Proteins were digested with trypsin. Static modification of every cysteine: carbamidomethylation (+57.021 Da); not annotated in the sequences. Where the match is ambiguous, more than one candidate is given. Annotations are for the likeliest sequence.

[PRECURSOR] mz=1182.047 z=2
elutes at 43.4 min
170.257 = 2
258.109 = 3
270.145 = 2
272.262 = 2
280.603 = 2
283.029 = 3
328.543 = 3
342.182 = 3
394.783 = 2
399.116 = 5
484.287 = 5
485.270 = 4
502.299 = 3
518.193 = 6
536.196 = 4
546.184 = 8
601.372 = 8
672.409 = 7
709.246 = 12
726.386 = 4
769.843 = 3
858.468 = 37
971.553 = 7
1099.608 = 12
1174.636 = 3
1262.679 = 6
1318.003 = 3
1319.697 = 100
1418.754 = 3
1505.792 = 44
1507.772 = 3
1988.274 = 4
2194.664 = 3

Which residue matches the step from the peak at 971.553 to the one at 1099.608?
The gap amounts to 128.055; the matching residue is glutamine (Q) at residue mass 128.059.

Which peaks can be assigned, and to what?
int. GEA 258.109
b4-H2O 399.116
y4-H2O 484.287
y4-NH3 485.270
y4 502.299
b5-H2O 546.184
y5 601.372
y6 672.409
b6-H2O 709.246
y8 858.468
y9 971.553
y10 1099.608
y11 1262.679
y12 1319.697
y13 1418.754
y14 1505.792

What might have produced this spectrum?
EDDGFYMSVGYQIGEAVQQVK (99%)

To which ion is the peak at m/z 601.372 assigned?
Peak m/z 601.372 -> y5: the last 5 residues (VQQVK), charge 1+.